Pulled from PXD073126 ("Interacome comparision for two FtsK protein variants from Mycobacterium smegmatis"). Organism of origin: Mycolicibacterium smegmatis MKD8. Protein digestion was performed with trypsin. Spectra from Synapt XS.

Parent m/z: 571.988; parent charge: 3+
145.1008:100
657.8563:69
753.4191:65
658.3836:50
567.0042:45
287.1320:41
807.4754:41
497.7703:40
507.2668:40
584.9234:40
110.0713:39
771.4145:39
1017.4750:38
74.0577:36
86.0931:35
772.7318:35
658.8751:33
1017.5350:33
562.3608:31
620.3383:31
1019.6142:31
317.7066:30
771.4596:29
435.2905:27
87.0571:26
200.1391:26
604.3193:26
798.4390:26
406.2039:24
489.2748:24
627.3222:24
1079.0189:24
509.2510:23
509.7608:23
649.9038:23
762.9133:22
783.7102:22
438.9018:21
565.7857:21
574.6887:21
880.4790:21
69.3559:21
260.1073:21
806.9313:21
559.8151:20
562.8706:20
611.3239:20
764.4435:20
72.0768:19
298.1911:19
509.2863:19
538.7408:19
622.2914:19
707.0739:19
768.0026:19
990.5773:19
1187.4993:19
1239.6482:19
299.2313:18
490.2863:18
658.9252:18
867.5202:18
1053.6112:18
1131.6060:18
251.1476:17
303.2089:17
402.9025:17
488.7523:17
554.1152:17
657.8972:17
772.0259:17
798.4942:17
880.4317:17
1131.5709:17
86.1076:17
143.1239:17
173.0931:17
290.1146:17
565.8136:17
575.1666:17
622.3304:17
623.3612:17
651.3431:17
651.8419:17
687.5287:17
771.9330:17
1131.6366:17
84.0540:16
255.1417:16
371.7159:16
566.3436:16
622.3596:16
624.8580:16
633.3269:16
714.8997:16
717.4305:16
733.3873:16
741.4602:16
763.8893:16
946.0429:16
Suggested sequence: TANIALLHYLDGEKR [0.98]
Calculated monoisotopic mass: 1712.9210 Da | Explained intensity: 21% | Source protein: Large ribosomal subunit protein uL2 (rplB, A0QSD4) | Species: Mycolicibacterium smegmatis
Identified fragments:
74.0577: a1
86.0931: imm(L/I)
110.0713: imm(H)
173.0931: b2
287.1320: b3
303.2089: y2
489.2748: y4
509.2510: y8(2+)
565.7857: y9(2+)
604.3193: b11-H2O(2+)
622.3304: y10(2+)
633.3269: b12-NH3(2+)
657.8563: y11(2+)
762.9133: y13-NH3(2+)
771.4145: y13(2+)
798.4390: y14-NH3(2+)
806.9313: y14(2+)
880.4317: y7